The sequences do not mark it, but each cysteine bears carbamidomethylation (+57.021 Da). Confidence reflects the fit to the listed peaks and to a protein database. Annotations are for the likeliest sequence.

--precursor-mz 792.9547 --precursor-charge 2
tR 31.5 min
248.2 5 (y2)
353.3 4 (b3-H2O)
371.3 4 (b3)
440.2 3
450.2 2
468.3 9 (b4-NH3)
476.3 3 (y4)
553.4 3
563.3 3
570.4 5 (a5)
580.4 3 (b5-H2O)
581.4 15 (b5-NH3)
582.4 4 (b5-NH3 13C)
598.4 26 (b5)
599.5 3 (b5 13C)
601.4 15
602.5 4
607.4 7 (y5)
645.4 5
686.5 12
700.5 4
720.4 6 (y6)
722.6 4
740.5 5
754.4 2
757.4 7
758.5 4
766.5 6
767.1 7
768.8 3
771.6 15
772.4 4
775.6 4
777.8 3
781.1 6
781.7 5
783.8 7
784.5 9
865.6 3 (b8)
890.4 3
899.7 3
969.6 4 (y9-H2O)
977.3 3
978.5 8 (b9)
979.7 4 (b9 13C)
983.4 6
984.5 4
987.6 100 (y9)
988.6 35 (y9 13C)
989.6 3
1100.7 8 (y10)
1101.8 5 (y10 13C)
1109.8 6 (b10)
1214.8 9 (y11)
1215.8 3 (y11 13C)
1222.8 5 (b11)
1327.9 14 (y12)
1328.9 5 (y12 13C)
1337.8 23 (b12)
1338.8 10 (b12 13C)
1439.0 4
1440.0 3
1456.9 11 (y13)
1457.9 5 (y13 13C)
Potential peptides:
#1 KELNIPVALMLDTK: 99%
Modifications: none
Monoisotopic mass: 1583.8957 Da
Error: -0.5 ppm
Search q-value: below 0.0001
Neutral mass: 1583.895 Da
Order not fixed by the main ion series: P6-A8, T13-K14

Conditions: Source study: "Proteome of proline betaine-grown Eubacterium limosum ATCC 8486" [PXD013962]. Sample origin: Eubacterium limosum. Recorded for this sample: strain: ATCC 8486; material: cells; medium: defined medium with 50 mM proline betaine; treatment: growth substrate proline betaine. The sample was digested using trypsin. Acquisition instrument: Orbitrap Fusion. Fragments were measured at unit resolution, so match them within 0.5 m/z.